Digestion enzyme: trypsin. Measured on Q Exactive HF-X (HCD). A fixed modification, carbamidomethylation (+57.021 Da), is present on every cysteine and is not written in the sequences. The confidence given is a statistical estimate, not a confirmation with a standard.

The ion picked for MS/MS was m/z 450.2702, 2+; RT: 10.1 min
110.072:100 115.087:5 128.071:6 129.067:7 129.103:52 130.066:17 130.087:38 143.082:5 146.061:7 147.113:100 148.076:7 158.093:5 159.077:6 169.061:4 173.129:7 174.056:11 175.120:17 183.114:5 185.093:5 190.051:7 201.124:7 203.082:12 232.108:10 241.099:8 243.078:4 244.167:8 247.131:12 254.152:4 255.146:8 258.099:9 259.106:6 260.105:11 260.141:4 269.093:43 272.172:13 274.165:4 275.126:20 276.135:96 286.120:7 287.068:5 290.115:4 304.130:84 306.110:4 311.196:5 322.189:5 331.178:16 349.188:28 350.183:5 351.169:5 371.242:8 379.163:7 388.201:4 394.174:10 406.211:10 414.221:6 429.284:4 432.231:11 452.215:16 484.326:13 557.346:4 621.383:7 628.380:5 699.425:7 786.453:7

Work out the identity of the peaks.
y1 +K = 147.113, y2 +P = 244.167, y4 +GK = 429.284, y5 +Q = 557.346, y6 +A = 628.380, y7 +A = 699.425, y8 +S = 786.453, b2 +LS = 201.124, y1-H2O = 129.103, y1-NH3 = 130.087, b2-H2O = 183.114, b3-H2O = 254.152, a2 = 173.129

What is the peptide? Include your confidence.
1. LSAAQGKPK - 99%